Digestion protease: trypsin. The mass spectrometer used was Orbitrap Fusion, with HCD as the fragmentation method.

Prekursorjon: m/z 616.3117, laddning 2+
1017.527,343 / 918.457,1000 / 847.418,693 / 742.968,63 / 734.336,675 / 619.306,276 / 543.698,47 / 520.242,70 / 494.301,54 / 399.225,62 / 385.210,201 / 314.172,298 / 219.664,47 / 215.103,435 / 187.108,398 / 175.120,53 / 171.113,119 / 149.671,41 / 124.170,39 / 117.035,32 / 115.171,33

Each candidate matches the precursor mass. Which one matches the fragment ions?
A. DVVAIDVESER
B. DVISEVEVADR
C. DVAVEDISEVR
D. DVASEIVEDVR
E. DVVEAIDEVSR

Result: A, DVVAIDVESER. Matched b and y ions per candidate: 10 for A, 3 for B, 5 for C, 3 for D and 5 for E.

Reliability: 0.99
Assignments:
175.120 y1
520.242 y4
619.306 y5
734.336 y6
847.418 y7
918.457 y8
1017.527 y9
215.103 b2
314.172 b3
385.210 b4
187.108 a2
171.113 internal-VA
399.225 internal-VAID